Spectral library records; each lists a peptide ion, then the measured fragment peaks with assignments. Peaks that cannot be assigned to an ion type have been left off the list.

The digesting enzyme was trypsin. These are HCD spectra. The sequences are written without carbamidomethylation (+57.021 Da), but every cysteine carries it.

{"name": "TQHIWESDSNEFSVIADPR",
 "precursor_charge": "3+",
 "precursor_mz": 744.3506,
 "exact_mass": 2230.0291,
 "data": [[159.091, 5, "immonium W"], [175.118, 13, "y1"], [185.056, 2, "int(SD-H2O)"], [202.082, 2, "int(SN)"], [203.066, 3, "int(SD)"], [223.155, 2, "int(HI-CO)"], [230.113, 2, "b2"], [235.107, 2, "int(FS)"], [244.093, 2, "int(NE)"], [251.150, 2, "int(HI)"], [255.144, 7, "y2-NH3"], [272.171, 100, "y2"], [349.162, 2, "b3-H2O"], [367.172, 16, "b3"], [387.198, 4, "y3"], [452.748, 2, "y8++"], [458.234, 13, "y4"], [480.255, 7, "b4"], [571.319, 20, "y5"], [590.755, 2, "b10-H2O++"], [591.257, 2, "b10-H2O++ 13C"], [599.758, 3, "b10++"], [655.770, 3, "b11-NH3++"], [664.279, 14, "b11++"], [666.335, 5, "b5"], [670.386, 13, "y6"], [728.813, 2, "b12-H2O++"], [729.306, 2, "b12-NH3++"], [737.813, 4, "b12++"], [757.417, 20, "y7"], [772.323, 7, "b13-H2O++"], [781.328, 4, "b13++"], [795.376, 7, "b6"], [821.857, 10, "b14-H2O++"], [830.860, 5, "b14++"], [882.412, 2, "b7"], [887.408, 3, "b15++"], [904.486, 10, "y8"], [914.413, 2, "b16-NH3++"], [971.428, 2, "b17-H2O++"], [980.438, 5, "b17++"], [997.438, 3, "b8"], [1084.473, 3, "b9"], [1198.509, 3, "b10"], [1327.545, 5, "b11"]]}
Assignment confidence: 0.99